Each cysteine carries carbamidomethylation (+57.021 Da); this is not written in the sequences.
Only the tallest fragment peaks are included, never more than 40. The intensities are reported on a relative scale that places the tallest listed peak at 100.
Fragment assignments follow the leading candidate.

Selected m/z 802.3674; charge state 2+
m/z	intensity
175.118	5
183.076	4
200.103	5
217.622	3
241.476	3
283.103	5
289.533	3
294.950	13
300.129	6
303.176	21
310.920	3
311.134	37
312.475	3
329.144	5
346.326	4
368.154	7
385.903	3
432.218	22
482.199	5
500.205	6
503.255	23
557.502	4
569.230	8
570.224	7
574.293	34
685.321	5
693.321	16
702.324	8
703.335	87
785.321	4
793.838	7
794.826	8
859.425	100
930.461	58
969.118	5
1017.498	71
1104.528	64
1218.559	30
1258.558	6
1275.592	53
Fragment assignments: 175.118 y1; 183.076 b2-H2O; 200.103 int(AQ); 300.129 int(QGN); 303.176 y2; 311.134 b3-H2O; 329.144 b3; 368.154 b4-H2O; 432.218 y3; 482.199 b5-H2O; 500.205 b5; 503.255 y4; 569.230 b6-H2O; 574.293 y5; 685.321 y6-H2O; 693.321 y14-H2O++; 702.324 y14++; 703.335 y6; 859.425 y8; 930.461 y9; 1017.498 y10; 1104.528 y11; 1218.559 y12; 1258.558 y13-NH3; 1275.592 y13
Peptide candidates:
1) EAQGNSSAGVEAAEQR 99%
Modified residues: none
Molecular formula: C62H102N22O28
Calculated mass: 1602.7234 Da
Precursor error: -2.0 ppm
Source protein: Phostensin (PPP1R18, Q6NYC8)

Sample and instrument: In terms of species, the sample is from Homo sapiens. Enzymatic digestion was performed using trypsin. Fragmentation by HCD.